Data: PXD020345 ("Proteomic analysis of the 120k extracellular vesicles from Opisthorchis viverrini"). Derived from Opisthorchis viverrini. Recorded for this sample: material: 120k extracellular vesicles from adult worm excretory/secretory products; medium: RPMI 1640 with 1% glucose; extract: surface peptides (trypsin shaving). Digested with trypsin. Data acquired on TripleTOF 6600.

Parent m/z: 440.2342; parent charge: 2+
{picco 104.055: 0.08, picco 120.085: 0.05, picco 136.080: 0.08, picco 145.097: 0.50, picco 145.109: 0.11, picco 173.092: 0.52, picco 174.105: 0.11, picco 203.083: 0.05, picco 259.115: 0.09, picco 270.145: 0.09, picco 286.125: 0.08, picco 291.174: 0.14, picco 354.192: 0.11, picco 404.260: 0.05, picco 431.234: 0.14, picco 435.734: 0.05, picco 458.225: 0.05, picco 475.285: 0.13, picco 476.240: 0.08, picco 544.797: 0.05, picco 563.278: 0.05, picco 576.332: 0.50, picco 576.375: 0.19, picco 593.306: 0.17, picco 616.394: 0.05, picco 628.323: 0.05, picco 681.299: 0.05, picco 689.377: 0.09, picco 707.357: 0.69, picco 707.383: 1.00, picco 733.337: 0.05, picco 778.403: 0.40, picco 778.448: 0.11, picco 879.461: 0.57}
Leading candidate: TAMTALGSK
Est. probability: 90%
Formula: C36H66N10O13S | Precursor mass error: +0.8 ppm | Share of listed intensity explained: 64% | Residues the ladder does not order: A5-K9
Labelled peaks:
ion	m/z
imm. M	104.055
a2	145.097
b2	173.092
int. AM	203.083
b3-H2O	286.125
y7++	354.192
precursor-H2O++	431.234
y5	475.285
y6	576.332
b7-H2O	628.323
y7-H2O	689.377
y7	707.383
y8	778.403
precursor	879.461